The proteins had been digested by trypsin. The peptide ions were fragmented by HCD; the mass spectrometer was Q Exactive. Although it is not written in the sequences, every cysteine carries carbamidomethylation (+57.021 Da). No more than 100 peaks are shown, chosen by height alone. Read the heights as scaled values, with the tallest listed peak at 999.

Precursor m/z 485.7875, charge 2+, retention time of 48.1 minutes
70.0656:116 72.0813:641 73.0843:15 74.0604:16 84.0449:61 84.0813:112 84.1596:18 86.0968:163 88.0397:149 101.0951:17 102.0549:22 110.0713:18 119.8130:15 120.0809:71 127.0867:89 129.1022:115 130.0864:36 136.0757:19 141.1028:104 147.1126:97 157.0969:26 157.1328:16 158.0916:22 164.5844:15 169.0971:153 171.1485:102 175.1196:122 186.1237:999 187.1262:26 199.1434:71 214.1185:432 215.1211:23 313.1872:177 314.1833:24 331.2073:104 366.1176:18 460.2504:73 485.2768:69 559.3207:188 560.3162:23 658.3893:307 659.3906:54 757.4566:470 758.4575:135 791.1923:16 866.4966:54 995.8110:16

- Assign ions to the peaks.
  y1 +R at 175.12; y3 +GV at 331.21; y4 +E at 460.25; y5 +V at 559.32; y6 +V at 658.39; y7 +V at 757.46; b2 +NV at 214.12; b3 +V at 313.19; y1-NH3 at 158.09; y3-NH3 at 314.18; a2 at 186.12; internal-GV-CO at 129.10; internal-GV at 157.10; internal-VV-CO at 171.15; internal-VV at 199.14; immonium V at 72.08; immonium E-H2O at 84.04; immonium E at 102.05; immonium V M+1 at 73.08; a2 M+1 at 187.13; b2 M+1 at 215.12; y6 M+1 at 659.39; y7 M+1 at 758.46

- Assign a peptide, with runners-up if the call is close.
  NVVVVEGVR (prob. 0.99)

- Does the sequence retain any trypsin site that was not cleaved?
  None were missed.

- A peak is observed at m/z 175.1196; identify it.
  The peak at m/z 175.1196 is assigned to y1, which represents the last residue (R), charge 1+.